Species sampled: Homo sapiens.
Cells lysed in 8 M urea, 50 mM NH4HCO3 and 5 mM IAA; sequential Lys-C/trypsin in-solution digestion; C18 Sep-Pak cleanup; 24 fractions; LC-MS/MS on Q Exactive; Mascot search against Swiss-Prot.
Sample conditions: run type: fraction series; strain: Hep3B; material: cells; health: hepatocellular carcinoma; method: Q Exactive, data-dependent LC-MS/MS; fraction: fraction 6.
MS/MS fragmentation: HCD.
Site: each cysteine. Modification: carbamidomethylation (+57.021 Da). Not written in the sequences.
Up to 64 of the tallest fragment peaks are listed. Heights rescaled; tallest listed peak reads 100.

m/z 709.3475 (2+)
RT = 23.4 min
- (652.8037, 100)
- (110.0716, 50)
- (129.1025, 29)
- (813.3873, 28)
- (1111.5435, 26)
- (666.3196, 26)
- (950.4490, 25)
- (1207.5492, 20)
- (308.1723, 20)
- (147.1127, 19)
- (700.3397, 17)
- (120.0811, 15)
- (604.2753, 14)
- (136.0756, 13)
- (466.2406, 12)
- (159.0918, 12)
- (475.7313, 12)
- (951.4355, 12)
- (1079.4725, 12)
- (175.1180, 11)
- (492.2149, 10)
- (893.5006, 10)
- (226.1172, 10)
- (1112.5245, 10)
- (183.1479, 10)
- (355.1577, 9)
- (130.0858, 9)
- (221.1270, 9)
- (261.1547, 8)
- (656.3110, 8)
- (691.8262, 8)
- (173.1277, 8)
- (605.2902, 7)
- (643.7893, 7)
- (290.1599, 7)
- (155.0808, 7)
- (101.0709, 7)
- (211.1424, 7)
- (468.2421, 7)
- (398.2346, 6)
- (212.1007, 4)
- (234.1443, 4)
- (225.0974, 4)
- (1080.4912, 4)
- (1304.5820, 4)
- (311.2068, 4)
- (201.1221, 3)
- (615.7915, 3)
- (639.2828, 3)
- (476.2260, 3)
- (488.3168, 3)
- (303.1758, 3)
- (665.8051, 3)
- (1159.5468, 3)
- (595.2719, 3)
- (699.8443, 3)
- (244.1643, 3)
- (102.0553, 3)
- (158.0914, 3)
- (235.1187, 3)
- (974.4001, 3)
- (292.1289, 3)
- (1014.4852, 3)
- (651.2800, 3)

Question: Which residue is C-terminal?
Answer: Arginine, i.e. R.

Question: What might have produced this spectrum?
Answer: LPGAEHFAEYAGR - 99%

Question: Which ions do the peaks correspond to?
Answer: 102.0553 immonium E, 110.0716 immonium H, 120.0811 immonium F, 136.0756 immonium Y, 155.0808 internal PG, 158.0914 y1-NH3, 175.1180 y1, 183.1479 a2, 211.1424 b2, 226.1172 internal PGA, 292.1289 internal YAG, 303.1758 y3, 355.1577 internal PGAE, 466.2406 y4, 468.2421 b5, 475.7313 y8^2+, 492.2149 internal PGAEH, 595.2719 y5, 604.2753 y11^2+, 639.2828 internal PGAEHF, 643.7893 y12-H2O^2+, 652.8037 y12^2+, 666.3196 y6, 700.3397 prec-H2O^2+, 813.3873 y7, 950.4490 y8, 1079.4725 y9, 1207.5492 y11, 1304.5820 y12

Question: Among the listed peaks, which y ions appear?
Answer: y1, y3, y4, y5, y6, y7, y8, y9, y11 and y12.

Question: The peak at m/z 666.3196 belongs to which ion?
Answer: Identity of m/z 666.3196: y6 - the last 6 residues (AEYAGR), charge 1+.

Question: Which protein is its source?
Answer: 3-mercaptopyruvate sulfurtransferase (MPST, P25325), residues 76 to 88.

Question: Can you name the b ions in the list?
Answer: b2 and b5.